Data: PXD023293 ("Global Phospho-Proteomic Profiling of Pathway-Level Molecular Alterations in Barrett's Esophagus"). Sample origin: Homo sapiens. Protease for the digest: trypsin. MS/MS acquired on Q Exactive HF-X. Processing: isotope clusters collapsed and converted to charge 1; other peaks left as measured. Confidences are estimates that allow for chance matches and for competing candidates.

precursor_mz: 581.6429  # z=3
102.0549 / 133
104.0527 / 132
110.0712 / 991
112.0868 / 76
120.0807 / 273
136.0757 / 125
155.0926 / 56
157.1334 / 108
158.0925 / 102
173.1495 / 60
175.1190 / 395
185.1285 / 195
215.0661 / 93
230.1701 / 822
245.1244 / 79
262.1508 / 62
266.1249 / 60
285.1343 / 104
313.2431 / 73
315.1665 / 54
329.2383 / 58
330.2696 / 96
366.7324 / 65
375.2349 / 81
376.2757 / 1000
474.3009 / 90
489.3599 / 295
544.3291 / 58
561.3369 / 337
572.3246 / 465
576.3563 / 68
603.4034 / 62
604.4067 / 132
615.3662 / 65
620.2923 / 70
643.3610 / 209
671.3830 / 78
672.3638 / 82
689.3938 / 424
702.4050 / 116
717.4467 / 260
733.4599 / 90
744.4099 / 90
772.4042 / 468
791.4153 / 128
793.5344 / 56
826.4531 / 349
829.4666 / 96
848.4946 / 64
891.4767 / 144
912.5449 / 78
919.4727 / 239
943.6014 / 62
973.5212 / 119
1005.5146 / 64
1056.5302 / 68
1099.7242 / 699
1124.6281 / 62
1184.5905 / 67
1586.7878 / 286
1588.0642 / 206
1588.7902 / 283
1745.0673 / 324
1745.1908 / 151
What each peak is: 102.0549 imm E; 112.0868 imm R-17; 136.0757 imm Y; 230.1701 tag ion; 366.7324 y4^2+; 376.2757 y1; 576.3563 y3; 620.2923 b3; 829.4666 y5-18
Hits:
1. [TMT6plex]-C[Carbamidomethyl]TEYLDRAEK[TMT6plex]: good
PTMs: a TMT 6/10/11-plex tag on the N-terminus, carbamidomethylation on C1 and a TMT 6/10/11-plex tag on K10
Error: -0.3 ppm
Intensity explained: 20%
Cleavages seen: 4 of 9
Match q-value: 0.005
From protein: Vacuolar protein sorting-associated protein 4B (VPS4B, O75351)
Position in protein: 62-71
Taxon: Homo sapiens
Observed mass: 1741.907 Da
Residues the ladder does not order: C1-E3, Y4-D6, A8-E9